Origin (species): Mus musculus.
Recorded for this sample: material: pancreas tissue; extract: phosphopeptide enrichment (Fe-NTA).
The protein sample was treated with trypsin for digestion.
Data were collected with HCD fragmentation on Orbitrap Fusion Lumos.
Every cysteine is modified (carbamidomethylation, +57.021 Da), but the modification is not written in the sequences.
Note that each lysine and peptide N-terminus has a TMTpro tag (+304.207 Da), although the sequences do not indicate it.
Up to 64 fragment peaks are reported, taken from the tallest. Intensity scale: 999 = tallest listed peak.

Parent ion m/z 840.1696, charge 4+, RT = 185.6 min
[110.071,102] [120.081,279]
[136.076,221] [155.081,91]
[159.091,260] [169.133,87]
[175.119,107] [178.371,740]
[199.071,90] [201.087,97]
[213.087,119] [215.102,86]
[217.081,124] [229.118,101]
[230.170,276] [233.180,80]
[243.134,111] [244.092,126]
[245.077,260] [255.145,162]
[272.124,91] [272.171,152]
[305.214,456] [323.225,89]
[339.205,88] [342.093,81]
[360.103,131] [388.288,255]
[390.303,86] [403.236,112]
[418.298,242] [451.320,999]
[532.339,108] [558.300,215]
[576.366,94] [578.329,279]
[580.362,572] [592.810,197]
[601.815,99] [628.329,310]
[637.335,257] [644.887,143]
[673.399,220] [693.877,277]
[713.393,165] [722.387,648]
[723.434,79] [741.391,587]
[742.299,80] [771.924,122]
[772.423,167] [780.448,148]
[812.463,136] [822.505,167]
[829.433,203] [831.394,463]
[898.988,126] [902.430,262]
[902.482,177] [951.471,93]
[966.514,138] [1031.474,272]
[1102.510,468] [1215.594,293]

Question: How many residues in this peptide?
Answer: 28 residues in total.

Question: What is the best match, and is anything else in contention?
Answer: RFS(ph)QVLSALGVDEDQLLAEAGNAESTPR (confident)

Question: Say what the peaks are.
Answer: 120.081 -> imm. F | 175.119 -> y1 | 199.071 -> internal-ES-H2O | 201.087 -> internal-AE | 215.102 -> internal-VD | 217.081 -> internal-ES | 244.092 -> internal-DQ | 245.077 -> internal-DE | 255.145 -> y2-NH3 | 272.124 -> internal-GVD | 272.171 -> y2 | 305.214 -> whole tag | 339.205 -> b3-H3PO4^2 | 342.093 -> internal-DED-H2O | 360.103 -> internal-DED | 403.236 -> b4-H3PO4^2 | 558.300 -> b6^2 | 592.810 -> b7-H2O^2 | 601.815 -> b7^2 | 628.329 -> b8-H2O^2 | 637.335 -> b8^2 | 644.887 -> b9-H3PO4^2 | 673.399 -> b10-H3PO4^2 | 693.877 -> b9^2 | 722.387 -> b10^2 | 771.924 -> b11^2 | 772.423 -> b11^2 iso1 | 780.448 -> b12-H3PO4^2 | 829.433 -> b12^2 | 831.394 -> y8 | 902.430 -> y9 | 902.482 -> b14-H3PO4^2 | 951.471 -> b14^2 | 966.514 -> b15-H3PO4^2 | 1031.474 -> y10 | 1102.510 -> y11 | 1215.594 -> y12